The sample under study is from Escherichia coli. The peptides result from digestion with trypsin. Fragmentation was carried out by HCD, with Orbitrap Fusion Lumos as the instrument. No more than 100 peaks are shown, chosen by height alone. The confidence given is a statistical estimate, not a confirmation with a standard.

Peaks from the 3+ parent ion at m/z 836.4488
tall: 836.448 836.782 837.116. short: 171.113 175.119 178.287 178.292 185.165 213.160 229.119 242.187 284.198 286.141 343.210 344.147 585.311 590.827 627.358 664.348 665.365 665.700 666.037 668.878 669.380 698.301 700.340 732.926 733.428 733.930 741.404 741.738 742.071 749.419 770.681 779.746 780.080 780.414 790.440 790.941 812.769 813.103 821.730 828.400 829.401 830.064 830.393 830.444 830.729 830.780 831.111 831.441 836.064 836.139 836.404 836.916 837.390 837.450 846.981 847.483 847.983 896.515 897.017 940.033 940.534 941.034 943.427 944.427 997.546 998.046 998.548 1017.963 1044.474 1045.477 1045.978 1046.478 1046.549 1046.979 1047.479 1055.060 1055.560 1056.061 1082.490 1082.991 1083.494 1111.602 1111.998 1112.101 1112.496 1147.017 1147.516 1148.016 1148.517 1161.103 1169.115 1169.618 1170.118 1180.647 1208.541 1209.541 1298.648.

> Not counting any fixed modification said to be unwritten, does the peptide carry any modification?
No.

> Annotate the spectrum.
y19^2+ isotope 1055.56
y13^2+ 732.93
y21^2+ isotope 1169.62
y13^2+ isotope 733.43
y19^2+ 1055.06
y21^3+ isotope 780.08
y15^2+ 846.98
y21^2+ 1169.12
y17^2+ isotope 940.53
y17^2+ 940.03
b3 286.14
y21^3+ 779.75
y15^2+ isotope 847.48
y19^2+ 2nd isotope 1056.06
y18^2+ 997.55
y18^2+ isotope 998.05
y21^3+ 2nd isotope 780.41
y16^2+ 896.52
y21^2+ 2nd isotope 1170.12
y20^3+ isotope 741.74
y20^3+ 741.40
y14^2+ 790.44
y14^2+ isotope 790.94
y20^2+ isotope 1112.10
y12^2+ 668.88
y16^2+ isotope 897.02
y17^2+ 2nd isotope 941.03
y11 1180.65
y11^2+ 590.83
y12^2+ isotope 669.38
y22^3+ 812.77
y13^2+ 2nd isotope 733.93
precursor-H2O^3+ isotope 830.78
y18^2+ 2nd isotope 998.55
y15^2+ 2nd isotope 847.98
y20^2+ 1111.60
b2 171.11
b20^2+ 1046.55
y22^3+ isotope 813.10
precursor-H2O^3+ 830.44
precursor-H2O^3+ 3rd isotope 831.44
y1 175.12
b7-H2O 698.30
y20^3+ 2nd isotope 742.07
b12^2+ 664.35
int. DLD 344.15
precursor-H2O^3+ 2nd isotope 831.11

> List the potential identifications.
AVDLDDSVLDKRPPQLSGGQLQR
Posterior probability: 0.99
Apparently also in the isolation window: LVAMGGIGHTSC(+57.02)LYTDQDNQPAR, 3+, precursor 835.40. Ions: b2 213.16, b3 284.20, y3 343.21, y5 585.31, y6 700.34, y7 828.40, b9 836.45, y8 943.43, y9 1044.47